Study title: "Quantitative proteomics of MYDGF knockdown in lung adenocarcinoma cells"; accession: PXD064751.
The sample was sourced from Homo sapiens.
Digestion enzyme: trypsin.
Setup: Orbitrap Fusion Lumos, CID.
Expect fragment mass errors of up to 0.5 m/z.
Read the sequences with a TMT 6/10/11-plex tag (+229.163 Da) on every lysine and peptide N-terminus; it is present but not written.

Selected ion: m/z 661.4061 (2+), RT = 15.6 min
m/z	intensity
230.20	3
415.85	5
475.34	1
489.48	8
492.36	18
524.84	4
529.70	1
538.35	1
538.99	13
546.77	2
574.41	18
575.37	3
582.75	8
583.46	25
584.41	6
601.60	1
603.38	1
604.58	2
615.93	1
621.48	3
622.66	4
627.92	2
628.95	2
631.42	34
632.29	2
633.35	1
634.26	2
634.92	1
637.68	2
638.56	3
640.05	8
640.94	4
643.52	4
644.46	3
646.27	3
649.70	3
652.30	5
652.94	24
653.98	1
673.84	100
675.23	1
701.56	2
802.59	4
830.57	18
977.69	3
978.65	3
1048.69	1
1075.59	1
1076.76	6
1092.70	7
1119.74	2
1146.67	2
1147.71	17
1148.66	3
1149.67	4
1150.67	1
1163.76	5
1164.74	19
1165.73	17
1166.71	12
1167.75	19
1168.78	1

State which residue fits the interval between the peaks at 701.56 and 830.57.
Between the peaks lies a gap of 129.01, matching glutamate (E), for which the residue mass is 129.04.

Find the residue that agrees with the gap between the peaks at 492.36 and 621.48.
The gap equals 129.12 and corresponds to glutamate (E), which has a residue mass of 129.04.

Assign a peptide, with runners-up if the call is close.
NKEFVAR (confidence 98%)

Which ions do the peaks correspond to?
492.36 -> y4, 621.48 -> y5, 701.56 -> b2, 830.57 -> b3, 977.69 -> b4, 1076.76 -> b5, 538.99 -> b5++, 1147.71 -> b6, 574.41 -> b6++, 673.84 -> a2, 802.59 -> a3, 1148.66 -> b6 iso1

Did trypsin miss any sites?
1 left uncut: after K2.

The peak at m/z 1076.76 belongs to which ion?
m/z 1076.76 is assigned as b5, that is, the first 5 residues (NKEFV), charge 1+.

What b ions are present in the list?
b2, b3, b4, b5 and b6.

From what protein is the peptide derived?
DNA-dependent protein kinase catalytic subunit (PRKDC, P78527), residues 3551 to 3557.